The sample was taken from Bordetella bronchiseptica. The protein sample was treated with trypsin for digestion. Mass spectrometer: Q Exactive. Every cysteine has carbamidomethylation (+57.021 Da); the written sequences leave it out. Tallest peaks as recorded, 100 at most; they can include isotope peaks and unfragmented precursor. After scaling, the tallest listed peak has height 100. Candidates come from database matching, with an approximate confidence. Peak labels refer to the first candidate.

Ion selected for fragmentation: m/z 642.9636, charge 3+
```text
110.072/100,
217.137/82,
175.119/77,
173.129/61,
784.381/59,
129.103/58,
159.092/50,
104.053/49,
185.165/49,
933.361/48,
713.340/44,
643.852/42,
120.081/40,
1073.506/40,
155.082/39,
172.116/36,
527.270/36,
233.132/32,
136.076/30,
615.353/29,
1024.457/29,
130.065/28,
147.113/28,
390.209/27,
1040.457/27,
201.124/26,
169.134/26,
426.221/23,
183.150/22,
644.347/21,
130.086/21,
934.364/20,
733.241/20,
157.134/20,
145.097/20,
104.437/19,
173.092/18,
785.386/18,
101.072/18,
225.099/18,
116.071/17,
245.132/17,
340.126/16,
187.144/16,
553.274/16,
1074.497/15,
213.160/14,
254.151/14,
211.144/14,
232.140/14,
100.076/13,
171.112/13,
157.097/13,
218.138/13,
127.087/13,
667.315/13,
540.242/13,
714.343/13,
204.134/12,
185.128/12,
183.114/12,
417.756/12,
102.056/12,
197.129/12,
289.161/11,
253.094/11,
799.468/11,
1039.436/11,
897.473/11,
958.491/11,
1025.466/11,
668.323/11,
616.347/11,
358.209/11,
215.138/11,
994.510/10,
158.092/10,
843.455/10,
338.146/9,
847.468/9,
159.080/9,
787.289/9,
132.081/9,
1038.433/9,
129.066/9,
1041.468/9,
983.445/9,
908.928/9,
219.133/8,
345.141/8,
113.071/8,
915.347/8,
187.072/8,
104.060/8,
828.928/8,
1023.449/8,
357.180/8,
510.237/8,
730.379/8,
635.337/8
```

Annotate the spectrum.
110.072 = H immonium, 175.119 = y(1)+, 173.129 = a(2)+, 784.381 = y(6)+, 159.092 = W immonium, 933.361 = b(8)+, 713.340 = y(5)+, 527.270 = y(4)+, 136.076 = Y immonium, 201.124 = b(2)+, 426.221 = y(3)+, 934.364 = b(8)+ isotope, 785.386 = y(6)+ isotope, 340.126 = internal-SHD, 540.242 = b(5)+, 714.343 = y(5)+ isotope, 183.114 = b(2)-H2O+, 289.161 = y(2)+, 897.473 = y(7)+, 994.510 = y(8)+, 158.092 = y(1)-NH3+, 915.347 = b(8)-H2O+, 357.180 = y(5)++, 510.237 = y(4)-NH3+

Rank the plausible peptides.
* TVSHDYDDPLAWTHNR (confident, 99%)

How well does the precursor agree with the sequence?
Calculated m/z 642.9625 implies an error of +1.7 ppm.

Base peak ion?
Ion: H immonium. m/z: 110.072. Corresponds to the immonium ion of histidine.

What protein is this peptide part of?
Chaperone protein HtpG (htpG, Q7WQ31), residues 262 to 277.

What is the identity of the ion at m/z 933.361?
m/z 933.361 = b(8)+; the first 8 residues (TVSHDYDD), charge 1+.